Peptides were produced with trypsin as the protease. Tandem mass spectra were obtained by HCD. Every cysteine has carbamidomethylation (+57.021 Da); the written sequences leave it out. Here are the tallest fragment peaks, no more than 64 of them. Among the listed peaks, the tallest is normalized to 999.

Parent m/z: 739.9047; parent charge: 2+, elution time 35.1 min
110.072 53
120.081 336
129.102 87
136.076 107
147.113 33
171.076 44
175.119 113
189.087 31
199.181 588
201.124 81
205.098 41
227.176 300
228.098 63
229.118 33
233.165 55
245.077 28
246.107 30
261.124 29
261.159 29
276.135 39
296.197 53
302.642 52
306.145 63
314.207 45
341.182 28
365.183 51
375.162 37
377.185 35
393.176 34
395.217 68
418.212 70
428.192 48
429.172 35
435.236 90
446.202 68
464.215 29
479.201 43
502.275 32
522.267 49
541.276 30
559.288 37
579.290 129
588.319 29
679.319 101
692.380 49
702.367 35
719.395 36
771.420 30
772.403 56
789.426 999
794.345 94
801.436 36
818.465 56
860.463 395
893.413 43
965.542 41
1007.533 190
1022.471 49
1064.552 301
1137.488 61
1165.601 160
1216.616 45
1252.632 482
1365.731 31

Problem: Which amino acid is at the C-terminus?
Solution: The residue is arginine (R).

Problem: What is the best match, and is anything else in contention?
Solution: ILSTGFAPLGSPYR
Est. probability: 0.99

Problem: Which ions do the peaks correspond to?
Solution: {"789.426": "y7", "199.181": "a2", "1252.632": "y12", "860.463": "y8", "120.081": "imm. F", "1064.552": "y10", "227.176": "b2", "1007.533": "y9", "1165.601": "y11", "579.290": "y5", "175.119": "y1", "136.076": "imm. Y", "435.236": "y3", "201.124": "internal LS", "418.212": "y3-17", "395.217": "y7^2", "228.098": "internal STG-18", "306.145": "internal TGF", "772.403": "y7-17", "296.197": "b3-18", "692.380": "y6", "522.267": "y4", "314.207": "b3", "171.076": "internal ST-18", "205.098": "internal GF", "276.135": "internal GFA", "377.185": "internal TGFA", "393.176": "internal STGF", "189.087": "internal ST", "246.107": "internal STG", "771.420": "y7-18", "261.124": "internal PY"}
Probably co-isolated: QHRPSIVFIDEVDSLCGSR [z=3] - y4 479.201, y6 679.319, b6 719.395, y7 794.345, b7 818.465, y8 893.413, y10 1137.488